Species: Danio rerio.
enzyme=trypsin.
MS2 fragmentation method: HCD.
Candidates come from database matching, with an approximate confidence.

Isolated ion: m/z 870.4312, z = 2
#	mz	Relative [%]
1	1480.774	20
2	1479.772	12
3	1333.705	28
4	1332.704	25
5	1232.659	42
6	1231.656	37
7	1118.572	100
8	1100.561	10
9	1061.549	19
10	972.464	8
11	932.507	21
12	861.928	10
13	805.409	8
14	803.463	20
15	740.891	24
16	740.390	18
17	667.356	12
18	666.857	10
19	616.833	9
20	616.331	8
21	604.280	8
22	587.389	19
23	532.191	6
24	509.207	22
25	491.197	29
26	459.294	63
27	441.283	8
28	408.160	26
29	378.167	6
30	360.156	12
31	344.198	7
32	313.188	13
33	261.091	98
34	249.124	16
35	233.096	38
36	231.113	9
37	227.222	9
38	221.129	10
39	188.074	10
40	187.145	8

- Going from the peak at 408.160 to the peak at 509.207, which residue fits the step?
  Spacing 101.047 -> threonine (T), residue mass 101.048.

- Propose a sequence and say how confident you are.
  MEFTLGEESEKPSKK, 99%

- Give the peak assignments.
  1118.572: y10, 261.091: b2, 459.294: y4, 1232.659: y11 M+1, 233.096: a2, 1231.656: y11, 491.197: b4-H2O, 1333.705: y12 M+1, 408.160: b3, 1332.704: y12, 740.891: y13++ M+1, 509.207: b4, 932.507: y8, 1480.774: y13 M+1, 803.463: y7, 587.389: y5, 1061.549: y9, 740.390: y13++, 249.124: int. FT, 313.188: int. KPS, 667.356: y12++ M+1, 1479.772: y13, 360.156: int. EFT-H2O, 221.129: int. FT-CO, 666.857: y12++, 1100.561: y10-H2O, 231.113: int. FT-H2O, 616.833: y11++ M+1, 441.283: y4-H2O, 604.280: b5-H2O, 616.331: y11++, 378.167: int. EFT